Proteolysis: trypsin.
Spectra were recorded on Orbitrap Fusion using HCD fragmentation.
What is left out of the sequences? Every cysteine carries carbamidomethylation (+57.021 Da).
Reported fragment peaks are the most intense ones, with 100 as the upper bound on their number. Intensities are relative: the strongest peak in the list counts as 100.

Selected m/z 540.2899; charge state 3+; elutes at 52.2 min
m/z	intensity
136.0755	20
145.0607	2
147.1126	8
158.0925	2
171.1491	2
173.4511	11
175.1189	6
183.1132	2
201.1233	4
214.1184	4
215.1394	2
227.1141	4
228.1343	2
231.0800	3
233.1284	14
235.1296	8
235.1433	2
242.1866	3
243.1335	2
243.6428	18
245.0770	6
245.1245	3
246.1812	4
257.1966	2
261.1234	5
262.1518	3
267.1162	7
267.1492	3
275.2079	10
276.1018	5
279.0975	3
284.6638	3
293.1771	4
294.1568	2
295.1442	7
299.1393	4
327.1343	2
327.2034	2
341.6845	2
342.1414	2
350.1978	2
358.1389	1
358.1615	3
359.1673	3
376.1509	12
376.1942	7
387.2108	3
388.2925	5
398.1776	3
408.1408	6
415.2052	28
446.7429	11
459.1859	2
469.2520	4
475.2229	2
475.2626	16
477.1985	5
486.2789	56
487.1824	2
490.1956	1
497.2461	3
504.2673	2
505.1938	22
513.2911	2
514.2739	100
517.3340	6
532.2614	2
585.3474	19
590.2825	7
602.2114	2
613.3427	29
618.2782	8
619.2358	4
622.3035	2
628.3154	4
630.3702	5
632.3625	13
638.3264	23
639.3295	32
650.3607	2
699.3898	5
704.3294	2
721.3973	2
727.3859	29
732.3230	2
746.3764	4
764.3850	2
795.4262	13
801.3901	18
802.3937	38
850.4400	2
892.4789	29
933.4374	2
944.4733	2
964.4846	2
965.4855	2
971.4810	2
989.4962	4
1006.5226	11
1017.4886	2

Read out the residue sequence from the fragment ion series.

A precursor at m/z 540.2899 with charge 3+ means a neutral mass of 1617.848 Da.

Reading from the C-terminal end, the y series starts at water plus a proton (19.018):
y1 147.1126: +128.0948 = K
y2 275.2079: +128.0953 = K
y3 388.2925: +113.0846 = L/I
y4 517.3340: +129.0415 = E
y5 632.3625: +115.0285 = D
y6 795.4262: +163.0637 = Y
y7 892.4789: +97.0527 = P
y8 1006.5226: +114.0437 = N
Between the last y ion and the whole peptide (MH+): 612.33 = an open gap

The b ions, taken from the N-terminus, build up from a proton (1.007):
b 415.2052: +414.1979 = an open gap
b 514.2739: +99.0687 = V
b 613.3427: +99.0688 = V
b 727.3859: +114.0432 = N

Together the steps give [414.1979 Da]VVNPYDELKK, with each open stretch written as its mass. I and L are not distinguished.

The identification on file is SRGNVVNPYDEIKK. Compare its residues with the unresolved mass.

- SRGN: calculated 414.198, observed 414.1979
Calculated mass 1617.847 Da; observed 1617.848 Da.

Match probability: 99%
Assignments:
ion	m/z
imm Y	136.0755
y1	147.1126
b2-NH3	227.1141
y2-H2O	257.1966
y2	275.2079
DEI internal	358.1615
PYD internal	376.1509
a4	387.2108
y3	388.2925
b4-NH3	398.1776
YDE internal	408.1408
b4	415.2052
y7(2+)	446.7429
a5	486.2789
NPYD internal	490.1956
b5-NH3	497.2461
PYDE internal	505.1938
b5	514.2739
y4	517.3340
a6	585.3474
b6	613.3427
PYDEI internal	618.2782
y5	632.3625
a7	699.3898
b7	727.3859
PYDEIK internal	746.3764
y6	795.4262
y7	892.4789
y8-NH3	989.4962
y8	1006.5226
Further peaks fit a co-eluting peptide: SGMYYVNSR (2+), giving b2 145.0607, y1 175.1189, y2 262.1518, b3 276.1018, y3 376.1942, y4 475.2626, y5 638.3264, y6 801.3901